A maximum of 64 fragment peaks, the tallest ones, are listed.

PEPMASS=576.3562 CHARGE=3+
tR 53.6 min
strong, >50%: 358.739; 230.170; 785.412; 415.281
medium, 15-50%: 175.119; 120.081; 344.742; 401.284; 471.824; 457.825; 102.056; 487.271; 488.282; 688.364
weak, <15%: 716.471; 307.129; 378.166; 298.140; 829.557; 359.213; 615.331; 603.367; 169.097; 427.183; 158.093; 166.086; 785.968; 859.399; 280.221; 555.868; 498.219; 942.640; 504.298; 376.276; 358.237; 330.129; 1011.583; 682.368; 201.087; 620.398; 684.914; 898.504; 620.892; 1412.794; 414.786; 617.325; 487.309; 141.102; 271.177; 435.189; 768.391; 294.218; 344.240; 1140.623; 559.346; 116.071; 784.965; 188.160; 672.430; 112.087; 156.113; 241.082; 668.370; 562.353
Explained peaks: 175.119: y1 +R, 488.282: y4 +EAL, 617.325: y5 +E, 688.364: y6 +A, 785.412: y7 +P, 898.504: y8 +I, 1011.583: y9 +L, 1140.623: y10 +E, 294.218: b1++ +(+229.16)-K(+229.16), 716.471: b2 +E, 358.739: b2++, 829.557: b3 +L, 415.281: b3++, 942.640: b4 +I, 471.824: b4++, 555.868: b6++ +PA, 684.914: b8++ +EE, 158.093: y1-NH3, 271.177: y2-NH3, 768.391: y7-NH3, 141.102: int(PA-CO), 169.097: int(PA), 201.087: int(AE), 298.140: int(PAE), 330.129: int(AEE), 427.183: int(PAEE), 498.219: int(PAEEA), 102.056: imm. E, 112.087: imm. R-NH3, 230.170: whole tag
Top hit: (+229.16)-K(+229.16)ELIPAEEALR
Certainty: 99%
Modifications: a TMT 6/10/11-plex tag on the N-terminus and a TMT 6/10/11-plex tag on K1
Calculated monoisotopic mass: 1726.0395 Da
Species: Mus musculus
Stretches of unproven order: A9-L10

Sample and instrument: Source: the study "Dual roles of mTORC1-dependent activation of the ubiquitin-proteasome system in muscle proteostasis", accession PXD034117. The biological material was derived from Mus musculus. Experimental condition: material: skeletal muscle. The peptides result from digestion with trypsin. Spectra were acquired on Q Exactive HF.